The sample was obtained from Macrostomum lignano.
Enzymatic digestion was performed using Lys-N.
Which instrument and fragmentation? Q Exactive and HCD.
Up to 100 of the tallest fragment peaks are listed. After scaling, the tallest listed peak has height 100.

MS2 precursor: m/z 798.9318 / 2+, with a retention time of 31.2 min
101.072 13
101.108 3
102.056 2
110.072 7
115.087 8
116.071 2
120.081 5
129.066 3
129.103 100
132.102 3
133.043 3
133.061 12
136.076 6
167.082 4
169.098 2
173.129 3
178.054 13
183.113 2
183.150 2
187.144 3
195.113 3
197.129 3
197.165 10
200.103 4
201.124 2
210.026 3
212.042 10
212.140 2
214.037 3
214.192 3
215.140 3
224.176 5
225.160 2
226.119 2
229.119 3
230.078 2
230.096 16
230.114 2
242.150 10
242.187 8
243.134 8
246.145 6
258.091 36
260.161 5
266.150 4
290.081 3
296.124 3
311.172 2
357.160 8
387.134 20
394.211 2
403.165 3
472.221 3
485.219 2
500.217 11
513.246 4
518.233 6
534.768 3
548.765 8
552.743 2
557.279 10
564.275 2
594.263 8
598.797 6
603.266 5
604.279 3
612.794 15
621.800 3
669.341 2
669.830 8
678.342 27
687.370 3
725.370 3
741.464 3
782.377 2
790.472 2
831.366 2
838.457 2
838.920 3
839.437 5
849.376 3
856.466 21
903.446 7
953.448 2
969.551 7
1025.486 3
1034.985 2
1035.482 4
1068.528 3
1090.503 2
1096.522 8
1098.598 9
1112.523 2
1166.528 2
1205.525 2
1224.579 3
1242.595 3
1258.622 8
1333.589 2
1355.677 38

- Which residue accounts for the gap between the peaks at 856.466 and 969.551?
  The difference is 113.085, which corresponds to leucine or isoleucine (L/I), residue mass 113.084.

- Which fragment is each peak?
    132.102 y1
  260.161 y2
  856.466 y8
  969.551 y9
  1098.598 y10
  1258.622 y11
  1355.677 y12
  678.342 y12²⁺
  242.187 b2
  838.457 b7
  242.150 y2-H2O
  243.134 y2-NH3
  839.437 y8-NH3
  669.830 y12-NH3²⁺
  224.176 b2-H2O
  225.160 b2-NH3
  101.108 a1
  214.192 a2
  387.134 internal PC(cam)E
  403.165 internal C(cam)EL
  500.217 internal IPC(cam)E
  101.072 imm(Q)
  102.056 imm(E)
  133.043 imm(C(cam))

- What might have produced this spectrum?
  #1 KIPC(cam)ELPRGTNAQI [high, 99%]

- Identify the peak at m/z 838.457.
  m/z 838.457 is assigned as b7, that is, the first 7 residues (KIPCELP), charge 1+.

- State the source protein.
  DNA-directed DNA polymerase (A0A1I8JFS8), residues 1339 to 1352 (shared; other genes: 1).